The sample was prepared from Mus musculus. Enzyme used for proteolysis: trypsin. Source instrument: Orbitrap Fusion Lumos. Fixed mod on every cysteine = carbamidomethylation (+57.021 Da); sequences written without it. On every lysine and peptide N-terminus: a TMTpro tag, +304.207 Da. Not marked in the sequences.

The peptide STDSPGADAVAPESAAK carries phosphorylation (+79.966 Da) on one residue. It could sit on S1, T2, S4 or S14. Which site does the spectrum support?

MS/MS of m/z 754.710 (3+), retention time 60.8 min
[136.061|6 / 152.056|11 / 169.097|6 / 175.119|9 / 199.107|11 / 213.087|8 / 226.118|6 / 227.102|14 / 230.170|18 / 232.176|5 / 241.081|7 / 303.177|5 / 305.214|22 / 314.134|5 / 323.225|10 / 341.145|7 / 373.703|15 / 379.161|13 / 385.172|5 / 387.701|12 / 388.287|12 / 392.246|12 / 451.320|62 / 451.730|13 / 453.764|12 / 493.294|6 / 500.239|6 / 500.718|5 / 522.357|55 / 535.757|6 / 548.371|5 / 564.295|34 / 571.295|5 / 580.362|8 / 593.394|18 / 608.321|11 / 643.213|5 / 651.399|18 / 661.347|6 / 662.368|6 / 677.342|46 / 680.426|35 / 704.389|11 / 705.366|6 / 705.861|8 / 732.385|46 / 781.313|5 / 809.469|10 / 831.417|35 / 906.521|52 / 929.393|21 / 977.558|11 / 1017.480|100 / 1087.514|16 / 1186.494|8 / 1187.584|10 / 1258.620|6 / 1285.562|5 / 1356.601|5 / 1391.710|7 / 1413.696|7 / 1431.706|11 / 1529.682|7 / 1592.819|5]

Site assignment: S4 (STDS[Phospho]PGADAVAPESAAK). Evidence: b2 at 493.294 and b3 at 608.321. Fits S4. Does not fit T2. ion(s): b1 at 392.246, b2 at 493.294 and b3 at 608.321 | fits: S4 | does not fit: S1. A modification at S4 accounts for y4 at 680.426, y6 at 906.521 and b6 at 929.393, whereas one at S14 does not.

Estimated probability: 99%
Marked peaks: {"451.32": "y1", "522.36": "y2", "593.39": "y3", "680.43": "y4", "809.47": "y5", "906.52": "y6", "453.76": "y6++", "977.56": "y7", "392.25": "b1", "493.29": "b2", "608.32": "b3", "929.39": "b6", "1186.49": "b9", "1285.56": "b10", "1356.60": "b11", "677.34": "b4-H3PO4", "831.42": "b6-H3PO4", "1017.48": "b8-H3PO4", "1187.58": "b10-H3PO4", "1258.62": "b11-H3PO4", "169.10": "internal-AP", "199.11": "internal-PE-CO", "226.12": "internal-PGA", "227.10": "internal-PE", "314.13": "internal-PES", "341.15": "internal-PGAD", "385.17": "internal-APES", "305.21": "whole tag"}